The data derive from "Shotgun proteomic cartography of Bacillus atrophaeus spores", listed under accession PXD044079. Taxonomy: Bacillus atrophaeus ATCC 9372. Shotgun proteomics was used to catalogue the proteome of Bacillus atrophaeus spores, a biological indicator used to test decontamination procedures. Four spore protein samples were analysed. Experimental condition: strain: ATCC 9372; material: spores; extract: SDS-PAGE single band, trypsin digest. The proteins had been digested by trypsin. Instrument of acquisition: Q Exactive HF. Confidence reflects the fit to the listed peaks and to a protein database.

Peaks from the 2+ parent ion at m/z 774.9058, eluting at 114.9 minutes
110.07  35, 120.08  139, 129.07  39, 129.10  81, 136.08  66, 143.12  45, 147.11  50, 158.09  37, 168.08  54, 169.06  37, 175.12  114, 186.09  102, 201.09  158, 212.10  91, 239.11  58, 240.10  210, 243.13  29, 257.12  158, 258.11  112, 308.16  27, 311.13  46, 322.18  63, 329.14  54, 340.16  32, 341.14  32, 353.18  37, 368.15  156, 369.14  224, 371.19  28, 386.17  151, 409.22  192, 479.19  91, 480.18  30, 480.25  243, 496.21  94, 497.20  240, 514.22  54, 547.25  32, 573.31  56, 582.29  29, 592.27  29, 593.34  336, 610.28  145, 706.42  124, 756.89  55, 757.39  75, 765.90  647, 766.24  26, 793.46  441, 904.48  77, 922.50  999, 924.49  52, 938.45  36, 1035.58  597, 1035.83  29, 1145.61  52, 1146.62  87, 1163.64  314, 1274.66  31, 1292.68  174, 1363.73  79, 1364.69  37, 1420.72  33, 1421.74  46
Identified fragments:
m/z 175.12: y1 +R
m/z 322.18: y2 +F
m/z 409.22: y3 +S
m/z 480.25: y4 +A
m/z 593.34: y5 +L
m/z 706.42: y6 +I
m/z 793.46: y7 +S
m/z 922.50: y8 +E
m/z 1035.58: y9 +I
m/z 1163.64: y10 +Q
m/z 1292.68: y11 +E
m/z 1363.73: y12 +A
m/z 186.09: b2 +QG
m/z 257.12: b3 +A
m/z 386.17: b4 +E
m/z 514.22: b5 +Q
m/z 904.48: y8-H2O
m/z 1146.62: y10-NH3
m/z 573.31: y10-H2O 2+
m/z 1274.66: y11-H2O
m/z 168.08: b2-H2O
m/z 169.06: b2-NH3
m/z 239.11: b3-H2O
m/z 240.10: b3-NH3
m/z 368.15: b4-H2O
m/z 369.14: b4-NH3
m/z 496.21: b5-H2O
m/z 497.20: b5-NH3
m/z 610.28: b6-NH3
m/z 938.45: b9-H2O
m/z 158.09: a2
m/z 765.90: precursor-H2O 2+
m/z 129.07: int GA
m/z 201.09: int AE
m/z 243.13: int IE
m/z 258.11: int EQ
m/z 311.13: int AEQ-H2O
m/z 329.14: int AEQ
m/z 353.18: int EQI-H2O
m/z 371.19: int EQI
m/z 120.08: F immonium
Putative peptide: QGAEQIESILASFR
How sure: 0.99
Other contenders: -
PTMs: none | Formula: C67H109N19O23 | Monoisotopic mass: 1547.7944 Da | Matched intensity: 87% | From protein: Phosphoglucomutase (BATR1942_02255, A0ABN3Z9K5) | Location: 467-480 | Observed mass: 1547.797 Da | Order taken from the database: Q1-G2